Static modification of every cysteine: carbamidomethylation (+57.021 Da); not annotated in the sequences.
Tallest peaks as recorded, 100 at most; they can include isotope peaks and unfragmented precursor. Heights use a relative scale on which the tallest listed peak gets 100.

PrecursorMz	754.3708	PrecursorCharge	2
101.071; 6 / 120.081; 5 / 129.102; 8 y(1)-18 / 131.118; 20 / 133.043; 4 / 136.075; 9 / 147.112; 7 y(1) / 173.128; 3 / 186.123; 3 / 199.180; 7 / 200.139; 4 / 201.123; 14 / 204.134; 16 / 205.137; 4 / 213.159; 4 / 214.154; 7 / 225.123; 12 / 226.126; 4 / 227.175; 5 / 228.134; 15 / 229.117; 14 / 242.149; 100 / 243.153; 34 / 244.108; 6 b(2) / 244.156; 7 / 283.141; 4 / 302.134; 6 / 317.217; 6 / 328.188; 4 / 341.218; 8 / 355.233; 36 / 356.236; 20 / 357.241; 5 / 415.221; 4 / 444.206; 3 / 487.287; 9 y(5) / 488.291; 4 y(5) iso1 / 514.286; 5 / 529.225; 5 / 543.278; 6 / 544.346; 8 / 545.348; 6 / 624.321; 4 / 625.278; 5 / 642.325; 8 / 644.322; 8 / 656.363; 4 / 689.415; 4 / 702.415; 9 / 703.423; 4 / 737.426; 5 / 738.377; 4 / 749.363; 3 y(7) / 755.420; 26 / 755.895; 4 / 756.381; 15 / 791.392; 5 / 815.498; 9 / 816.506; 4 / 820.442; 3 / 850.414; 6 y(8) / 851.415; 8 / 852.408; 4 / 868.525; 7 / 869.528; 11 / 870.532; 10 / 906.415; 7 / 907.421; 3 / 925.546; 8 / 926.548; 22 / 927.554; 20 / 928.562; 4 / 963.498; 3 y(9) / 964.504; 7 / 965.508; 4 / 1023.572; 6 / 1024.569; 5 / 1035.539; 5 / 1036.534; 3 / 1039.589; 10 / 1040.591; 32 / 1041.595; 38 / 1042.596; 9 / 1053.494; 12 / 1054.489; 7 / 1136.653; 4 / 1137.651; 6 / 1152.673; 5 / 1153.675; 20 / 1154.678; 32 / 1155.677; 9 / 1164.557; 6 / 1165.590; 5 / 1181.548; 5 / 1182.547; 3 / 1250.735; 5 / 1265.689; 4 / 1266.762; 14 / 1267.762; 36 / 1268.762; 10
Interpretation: GWTEALTMMPVGSK
Reliability: 85%
Other contenders: none close
Modifications: none
Molecular formula: C66H106N16O20S2
Share of listed intensity explained: 5%
Bonds covered: 6 of 13
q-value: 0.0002
Likely co-fragmented peptide: IQIINGPNINLLGK (2+, m/z 753.95): 204.134 is y(2), 242.149 is b(2), 317.217 is y(3), 355.233 is b(3), 544.346 is y(5), 868.525 is y(8), 925.546 is y(9), 1039.589 is y(10), 1152.673 is y(11)

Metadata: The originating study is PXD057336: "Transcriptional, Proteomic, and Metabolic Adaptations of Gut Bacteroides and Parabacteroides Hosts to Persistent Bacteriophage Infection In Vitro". Proteins were proteolysed with trypsin. How were the spectra acquired? On Orbitrap Exploris 480, using HCD.